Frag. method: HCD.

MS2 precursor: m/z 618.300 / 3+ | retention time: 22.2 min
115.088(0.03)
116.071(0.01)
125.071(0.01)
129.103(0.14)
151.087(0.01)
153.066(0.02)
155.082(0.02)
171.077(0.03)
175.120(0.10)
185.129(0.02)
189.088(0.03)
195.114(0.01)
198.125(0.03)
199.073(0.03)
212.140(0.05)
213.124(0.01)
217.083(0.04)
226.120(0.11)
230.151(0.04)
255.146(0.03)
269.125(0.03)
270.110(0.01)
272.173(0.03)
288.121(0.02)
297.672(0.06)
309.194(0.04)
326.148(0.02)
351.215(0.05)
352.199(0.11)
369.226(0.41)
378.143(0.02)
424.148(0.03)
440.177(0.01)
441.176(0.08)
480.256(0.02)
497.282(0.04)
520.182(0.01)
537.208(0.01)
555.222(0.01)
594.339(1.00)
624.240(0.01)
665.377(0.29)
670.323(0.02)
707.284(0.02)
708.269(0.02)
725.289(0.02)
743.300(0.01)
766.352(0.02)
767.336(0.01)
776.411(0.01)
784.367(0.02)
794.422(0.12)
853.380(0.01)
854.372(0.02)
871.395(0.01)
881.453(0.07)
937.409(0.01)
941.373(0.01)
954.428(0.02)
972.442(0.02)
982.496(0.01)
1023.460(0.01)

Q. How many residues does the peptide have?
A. It has 19 residues.

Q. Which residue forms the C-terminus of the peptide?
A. R (arginine).

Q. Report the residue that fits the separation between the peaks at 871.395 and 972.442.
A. Gap 101.047: threonine (T), residue mass 101.048.

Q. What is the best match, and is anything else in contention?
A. KTPGNGDGGSTSEAPQPPR
Match probability: 99%

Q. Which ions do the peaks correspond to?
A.
* 155.082 = internal-PG
* 171.077 = internal-ST-H2O
* 175.120 = y1
* 189.088 = internal-ST
* 195.114 = internal-PP
* 198.125 = internal-PQ-CO
* 199.073 = internal-SE-H2O
* 212.140 = b2-H2O
* 213.124 = b2-NH3
* 217.083 = internal-SE
* 226.120 = internal-PQ
* 230.151 = b2
* 255.146 = y2-NH3
* 269.125 = internal-PGN
* 270.110 = internal-SEA-H2O
* 272.173 = y2
* 288.121 = internal-SEA
* 297.672 = y5 2+
* 309.194 = b3-H2O
* 326.148 = internal-PGNG
* 351.215 = y3-H2O
* 352.199 = y3-NH3
* 369.226 = y3
* 441.176 = internal-PGNGD
* 480.256 = b5-H2O
* 497.282 = y4
* 594.339 = y5
* 665.377 = y6
* 670.323 = b7
* 766.352 = b9-H2O
* 767.336 = b9-NH3
* 776.411 = y7-H2O
* 784.367 = b9
* 794.422 = y7
* 853.380 = b10-H2O
* 854.372 = b10-NH3
* 871.395 = b10
* 881.453 = y8
* 954.428 = b11-H2O
* 972.442 = b11
* 982.496 = y9

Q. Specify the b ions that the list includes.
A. b2, b7, b9, b10 and b11.

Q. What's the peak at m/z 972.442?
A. Identity of m/z 972.442: b11 - the first 11 residues (KTPGNGDGGST), charge 1+.

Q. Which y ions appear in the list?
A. y1, y2, y3, y4, y5, y6, y7, y8 and y9.

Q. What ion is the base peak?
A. That peak, m/z 594.339, is y5: the last 5 residues (PQPPR), charge 1+.